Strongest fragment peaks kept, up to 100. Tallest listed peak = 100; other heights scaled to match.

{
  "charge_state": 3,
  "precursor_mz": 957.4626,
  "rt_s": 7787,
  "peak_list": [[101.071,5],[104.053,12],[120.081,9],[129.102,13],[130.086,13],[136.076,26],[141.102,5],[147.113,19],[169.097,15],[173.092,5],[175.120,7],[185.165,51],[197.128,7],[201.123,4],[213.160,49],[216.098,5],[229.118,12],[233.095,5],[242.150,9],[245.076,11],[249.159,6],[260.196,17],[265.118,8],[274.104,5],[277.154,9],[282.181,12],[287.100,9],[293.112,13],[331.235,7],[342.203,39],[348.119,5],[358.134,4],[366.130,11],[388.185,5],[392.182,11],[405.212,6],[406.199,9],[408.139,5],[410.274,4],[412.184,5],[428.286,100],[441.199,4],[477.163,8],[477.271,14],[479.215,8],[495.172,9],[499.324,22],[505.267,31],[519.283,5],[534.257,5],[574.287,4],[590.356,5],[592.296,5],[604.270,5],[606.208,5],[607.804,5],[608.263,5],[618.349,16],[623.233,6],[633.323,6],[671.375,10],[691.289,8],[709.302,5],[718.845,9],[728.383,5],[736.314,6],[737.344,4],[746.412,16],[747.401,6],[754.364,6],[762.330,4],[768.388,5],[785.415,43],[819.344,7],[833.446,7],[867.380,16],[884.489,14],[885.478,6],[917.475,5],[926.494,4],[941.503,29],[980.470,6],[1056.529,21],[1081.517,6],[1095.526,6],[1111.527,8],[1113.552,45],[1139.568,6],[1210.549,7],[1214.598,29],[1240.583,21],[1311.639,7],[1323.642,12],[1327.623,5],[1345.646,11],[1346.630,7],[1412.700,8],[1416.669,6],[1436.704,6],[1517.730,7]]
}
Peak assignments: 147.113 is y1 +K; 260.196 is y2 +L; 331.235 is y3 +A; 428.286 is y4 +P; 499.324 is y5 +A; 671.375 is y6 +D[Carbamidomethyl]; 785.415 is y7 +N; 884.489 is y8 +V; 941.503 is y9 +G; 1056.529 is y10 +D; 1113.552 is y11 +G; 1214.598 is y12 +T; 607.804 is y12(2+); 1345.646 is y13 +M; 1416.669 is y14 +A; 1517.730 is y15 +T; 213.160 is b2 +IV; 342.203 is b3 +E; 505.267 is b4 +Y; 618.349 is b5 +L; 746.412 is b6 +Q; 833.446 is b7 +S; 1111.527 is b9 +YD; 1240.583 is b10 +E; 129.102 is y1-H2O; 130.086 is y1-NH3; 410.274 is y4-H2O; 768.388 is y7-NH3; 1327.623 is y13-H2O; 1436.704 is b12-H2O; 185.165 is a2; 477.271 is a4; 590.356 is a5; 141.102 is int(AP-CO); 169.097 is int(AP); 173.092 is int(TA); 201.123 is int(VE-CO); 216.098 is int(QS); 229.118 is int(VE); 233.095 is int(MT); 242.150 is int(LQ); 245.076 is int(DE); 249.159 is int(YL-CO); 265.118 is int(EY-CO); 274.104 is int(TGD); 277.154 is int(YL); 282.181 is int(PAL); 287.100 is int(ND[Carbamidomethyl]); 293.112 is int(EY); 348.119 is int(SYD-H2O); 358.134 is int(ND[Carbamidomethyl]A); 366.130 is int(SYD); 388.185 is int(EYL-H2O); 392.182 is int(VEY); 405.212 is int(YLQ); 406.199 is int(EYL); 408.139 is int(YDE); 412.184 is int(D[Carbamidomethyl]APA); 495.172 is int(SYDE); 534.257 is int(EYLQ); 101.071 is Imm-Q; 104.053 is Imm-M; 136.076 is Imm-Y
ID: IVEYLQSYDEITAMTGDGVND[Carbamidomethyl]APALK, probability 90%
Modifications: carbamidomethylation on D21
Precursor error: -1.1 ppm
Matched intensity: 80%
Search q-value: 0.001
Species: Mus musculus

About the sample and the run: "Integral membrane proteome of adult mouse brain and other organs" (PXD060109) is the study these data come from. organism=Mus musculus. Sample details: genotype: wild type; material: skeletal muscle; extract: integral membrane fraction (carbonate-extracted); time: adult. Cleaved with trypsin.